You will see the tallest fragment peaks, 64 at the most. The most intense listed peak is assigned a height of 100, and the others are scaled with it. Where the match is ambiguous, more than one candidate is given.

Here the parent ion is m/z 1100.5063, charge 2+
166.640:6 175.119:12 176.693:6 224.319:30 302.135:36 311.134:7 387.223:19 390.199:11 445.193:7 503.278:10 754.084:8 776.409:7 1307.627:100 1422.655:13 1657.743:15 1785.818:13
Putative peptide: VSDIESFDPFTDAC(+57.02)LLGDAK (90%)
Theoretical neutral mass: 2199.0042 Da
Precursor error: -2.8 ppm
Bond coverage: 7 of 19
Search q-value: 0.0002
Source protein: DNA primase small subunit PriS (priA, A0A060HNL6)
Taxon: Nitrososphaera viennensis
Precursor neutral mass: 2198.998 Da
Order taken from the database: V1-D3, E5-F7, P9-A13, C14-L15, G17-K20
Assignments:
166.640 6 ?
175.119 12 ?
176.693 6 ?
224.319 30 ?
302.135 36 b3
311.134 7 ?
387.223 19 ?
390.199 11 y4
445.193 7 int SDIE
503.278 10 y5
754.084 8 ?
776.409 7 y7
1307.627 100 y12
1422.655 13 y13
1657.743 15 ?
1785.818 13 y16

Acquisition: Species of origin: Nitrososphaera viennensis EN76. Recorded for this sample: strain: EN76; material: cells; treatment: copper limitation (TETA chelator); time: 13 days; extract: TRIzol protein extract. The proteins were cleaved with trypsin. Instrument = Q Exactive Plus. Charge deconvolution was applied to those fragments whose charge was readable.